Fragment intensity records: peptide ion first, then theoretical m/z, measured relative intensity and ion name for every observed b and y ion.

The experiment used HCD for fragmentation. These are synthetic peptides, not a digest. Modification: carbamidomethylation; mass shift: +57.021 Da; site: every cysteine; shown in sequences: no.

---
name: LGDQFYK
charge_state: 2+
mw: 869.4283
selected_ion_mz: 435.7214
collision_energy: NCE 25
data:
- [147.11, 5, "y(1)"]
- [171.11, 9, "b(2)"]
- [286.14, 2, "b(3)"]
- [310.18, 7, "y(2)"]
- [457.24, 5, "y(3)"]
- [561.27, 1, "b(5)"]
- [585.30, 7, "y(4)"]
- [700.33, 24, "y(5)"]
- [757.35, 100, "y(6)"]

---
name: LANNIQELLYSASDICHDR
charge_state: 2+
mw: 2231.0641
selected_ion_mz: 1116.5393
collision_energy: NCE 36
data:
- [175.12, 36, "y(1)"]
- [185.13, 11, "b(2)"]
- [413.21, 39, "b(4)"]
- [427.20, 9, "y(3)"]
- [526.30, 9, "b(5)"]
- [587.24, 12, "y(4)"]
- [700.32, 81, "y(5)"]
- [783.40, 10, "b(7)"]
- [902.38, 33, "y(7)"]
- [973.42, 11, "y(8)"]
- [1060.45, 65, "y(9)"]
- [1223.51, 100, "y(10)"]
- [1336.59, 56, "y(11)"]
- [1449.68, 39, "y(12)"]
- [1578.72, 30, "y(13)"]
- [1706.78, 11, "y(14)"]

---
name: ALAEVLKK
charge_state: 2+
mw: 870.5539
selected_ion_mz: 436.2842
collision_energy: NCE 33
data:
- [147.11, 8, "y(1)"]
- [185.13, 41, "b(2)"]
- [256.17, 6, "b(3)"]
- [275.21, 24, "y(2)"]
- [344.22, 6, "y(6)²⁺"]
- [385.21, 2, "b(4)"]
- [388.29, 15, "y(3)"]
- [400.77, 9, "y(7)²⁺"]
- [487.36, 17, "y(4)"]
- [616.40, 25, "y(5)"]
- [687.44, 100, "y(6)"]
- [800.52, 6, "y(7)"]

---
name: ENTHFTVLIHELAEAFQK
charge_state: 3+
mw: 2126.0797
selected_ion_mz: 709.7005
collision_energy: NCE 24
data:
- [147.11, 33, "y(1)"]
- [536.77, 100, "y(9)²⁺"]
- [596.81, 67, "b(10)²⁺"]
- [661.33, 83, "b(11)²⁺"]
- [693.36, 67, "y(6)"]
- [717.87, 33, "b(12)²⁺"]
- [749.92, 50, "y(13)²⁺"]
- [806.44, 67, "y(7)"]
- [817.91, 33, "b(14)²⁺"]
- [823.45, 50, "y(14)²⁺"]
- [853.43, 50, "b(15)²⁺"]
- [926.97, 17, "b(16)²⁺"]
- [935.48, 67, "y(8)"]
- [942.50, 33, "y(16)²⁺"]
- [1055.55, 33, "b(9)"]

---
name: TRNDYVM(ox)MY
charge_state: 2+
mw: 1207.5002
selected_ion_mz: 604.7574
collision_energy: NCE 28
data:
- [182.08, 28, "y(1)"]
- [258.16, 1, "b(2)"]
- [313.12, 42, "y(2)"]
- [325.65, 2, "b(5)²⁺"]
- [375.18, 11, "b(6)²⁺"]
- [448.70, 31, "b(7)²⁺"]
- [460.16, 17, "y(3)"]
- [487.23, 13, "b(4)"]
- [514.22, 2, "b(8)²⁺"]
- [559.23, 2, "y(4)"]
- [650.29, 29, "b(5)"]
- [749.36, 76, "b(6)"]
- [896.39, 100, "b(7)"]
- [1027.43, 22, "b(8)"]

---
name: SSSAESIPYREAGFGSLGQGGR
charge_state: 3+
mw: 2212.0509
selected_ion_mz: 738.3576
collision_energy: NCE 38
data:
- [175.07, 11, "b(2)"]
- [175.12, 9, "y(1)"]
- [232.14, 1, "y(2)"]
- [262.10, 3, "b(3)"]
- [289.16, 5, "y(3)"]
- [333.14, 2, "b(4)"]
- [417.22, 7, "y(4)"]
- [462.18, 2, "b(5)"]
- [474.24, 18, "y(5)"]
- [587.33, 8, "y(6)"]
- [646.33, 5, "y(13)²⁺"]
- [674.36, 7, "y(7)"]
- [727.86, 4, "y(14)²⁺"]
- [731.38, 16, "y(8)"]
- [776.39, 100, "y(15)²⁺"]
- [832.93, 17, "y(16)²⁺"]
- [876.44, 48, "y(17)²⁺"]
- [878.45, 9, "y(9)"]
- [935.47, 16, "y(10)"]
- [940.97, 23, "y(18)²⁺"]
- [976.48, 14, "y(19)²⁺"]
- [1006.51, 13, "y(11)"]
- [1020.00, 16, "y(20)²⁺"]
- [1135.55, 16, "y(12)"]
- [1335.62, 2, "b(13)"]

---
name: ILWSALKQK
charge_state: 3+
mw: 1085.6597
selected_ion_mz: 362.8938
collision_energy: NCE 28
data:
- [147.11, 8, "y(1)"]
- [227.18, 9, "b(2)"]
- [275.17, 11, "y(2)"]
- [337.71, 6, "y(6)²⁺"]
- [403.27, 13, "y(3)"]
- [430.75, 27, "y(7)²⁺"]
- [487.30, 13, "y(8)²⁺"]
- [516.35, 11, "y(4)"]
- [587.39, 25, "y(5)"]
- [674.42, 100, "y(6)"]
- [684.41, 2, "b(6)"]
- [860.50, 15, "y(7)"]

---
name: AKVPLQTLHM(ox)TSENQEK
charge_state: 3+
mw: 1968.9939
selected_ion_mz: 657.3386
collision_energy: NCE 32
data:
- [147.11, 6, "y(1)"]
- [200.14, 73, "b(2)"]
- [276.16, 6, "y(2)"]
- [299.21, 53, "b(3)"]
- [404.21, 2, "y(3)"]
- [518.26, 8, "y(4)"]
- [560.24, 4, "y(9)²⁺"]
- [616.78, 2, "y(10)²⁺"]
- [647.30, 3, "y(5)"]
- [667.31, 4, "y(11)²⁺"]
- [731.34, 11, "y(12)²⁺"]
- [734.33, 8, "y(6)"]
- [787.88, 10, "y(13)²⁺"]
- [835.38, 12, "y(7)"]
- [836.40, 100, "y(14)²⁺"]
- [885.94, 22, "y(15)²⁺"]
- [982.41, 9, "y(8)"]
- [1119.47, 13, "y(9)"]
- [1232.56, 3, "y(10)"]
- [1333.61, 5, "y(11)"]
- [1461.66, 2, "y(12)"]